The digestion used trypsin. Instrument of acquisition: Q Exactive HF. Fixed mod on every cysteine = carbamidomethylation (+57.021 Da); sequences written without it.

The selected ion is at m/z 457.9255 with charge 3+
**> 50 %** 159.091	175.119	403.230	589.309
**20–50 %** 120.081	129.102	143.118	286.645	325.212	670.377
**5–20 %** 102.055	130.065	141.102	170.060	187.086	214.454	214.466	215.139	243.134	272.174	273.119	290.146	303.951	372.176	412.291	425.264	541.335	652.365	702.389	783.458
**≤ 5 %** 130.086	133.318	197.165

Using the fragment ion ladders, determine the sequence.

Precursor (3+) at m/z 457.9255: neutral mass 1370.755 Da.

From a start of water plus a proton (19.018), the y ions read from the C-terminal end:
y1 175.119: +156.101 = R
y2 290.146: +115.027 = D
y3 403.230: +113.084 = L/I
y4 589.309: +186.079 = W
y5 702.389: +113.080 = L/I
From the last y ion up to MH+: 669.37 = a stretch of undetermined residues

b ions, from the N-terminus, starting at a proton (1.007):
b(n) 412.291: +411.284 = a stretch of undetermined residues
b(n) 541.335: +129.044 = E
b(n) 670.377: +129.042 = E
b(n) 783.458: +113.081 = L/I

These steps get as far as [411.284 Da]EELWLDR, leaving the gaps open. Any L could be I.

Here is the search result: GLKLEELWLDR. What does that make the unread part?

- GLKL: calculated 411.285, observed 411.284
The whole peptide comes to 1370.756 Da, against 1370.755 measured.

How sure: very strong
Peak assignments:
ion	m/z
immonium W	159.091
y4	589.309
y3	403.230
y1	175.119
y4-NH3++	286.645
b6	670.377
a2	143.118
y2	290.146
b7	783.458
b4	412.291
y5	702.389
b5	541.335
immonium E	102.055
y2-NH3	273.119
b6-H2O	652.365
LE internal	243.134
b3-H2O++	141.102
LEE internal	372.176
LE-CO internal	215.139